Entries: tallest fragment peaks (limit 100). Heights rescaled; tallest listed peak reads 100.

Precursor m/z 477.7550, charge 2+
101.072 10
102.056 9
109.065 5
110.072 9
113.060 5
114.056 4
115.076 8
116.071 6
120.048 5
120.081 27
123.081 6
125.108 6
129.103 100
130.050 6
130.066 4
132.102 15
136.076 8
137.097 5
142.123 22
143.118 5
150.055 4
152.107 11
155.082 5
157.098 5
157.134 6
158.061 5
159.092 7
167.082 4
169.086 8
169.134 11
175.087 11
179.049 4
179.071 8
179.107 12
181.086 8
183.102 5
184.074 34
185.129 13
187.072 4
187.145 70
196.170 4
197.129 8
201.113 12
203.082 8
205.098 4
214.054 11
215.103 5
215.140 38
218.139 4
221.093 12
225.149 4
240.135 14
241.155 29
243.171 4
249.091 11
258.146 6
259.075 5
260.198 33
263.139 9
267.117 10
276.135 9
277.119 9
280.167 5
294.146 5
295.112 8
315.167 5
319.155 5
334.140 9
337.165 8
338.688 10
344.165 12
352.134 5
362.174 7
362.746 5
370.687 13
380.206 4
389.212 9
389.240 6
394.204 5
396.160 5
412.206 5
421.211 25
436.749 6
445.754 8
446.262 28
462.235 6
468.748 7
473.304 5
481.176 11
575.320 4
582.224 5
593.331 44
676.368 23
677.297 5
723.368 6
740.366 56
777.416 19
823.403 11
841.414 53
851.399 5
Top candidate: LTM[+15.9949]FGEKL (99%)
PTMs: oxidation on M3 | Elemental formula: C43H71N9O13S | Theoretical neutral mass: 953.4892 Da | Bond coverage: 7 of 7 | Observed mass: 953.495 Da
Peak annotations: 132.10 y1; 260.20 y2; 389.24 y3; 446.26 y4; 593.33 y5; 740.37 y6; 370.69 y6²⁺; 841.41 y7; 421.21 y7²⁺; 215.14 b2; 362.17 b3; 823.40 b7; 412.21 b7²⁺; 243.17 y2-NH3; 575.32 y5-H2O; 676.37 y6-CH4SO; 338.69 y6-CH4SO²⁺; 777.42 y7-CH4SO; 389.21 y7-CH4SO²⁺; 197.13 b2-H2O; 344.17 b3-H2O; 677.30 b6-H2O; 187.15 a2; 445.75 precursor-CH4SO²⁺; 468.75 precursor-H2O²⁺; 315.17 int GEK; 334.14 int FGE; 352.13 int M[+15.9949]FG; 396.16 int TM[+15.9949]F; 462.24 int FGEK; 481.18 int M[+15.9949]FGE; 102.06 imm. E; 120.08 imm. F

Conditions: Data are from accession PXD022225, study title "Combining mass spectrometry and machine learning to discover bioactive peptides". Species sampled: Mus musculus. Heat-stabilized tissue extracted with 0.5% acetic acid or 6 M urea, 10 kDa MWCO filtration, C8 StageTips, no reduction/alkylation; nano-LC C18 160 min gradient on Q Exactive/QE HF, top6 HCD DDA. Experimental condition: material: brain; strain: C57BL/KS; genotype: Lepr db/+; health: lean control; time: age 15 weeks. Measurement was carried out with no protease digestion. Peptide fragmentation: HCD.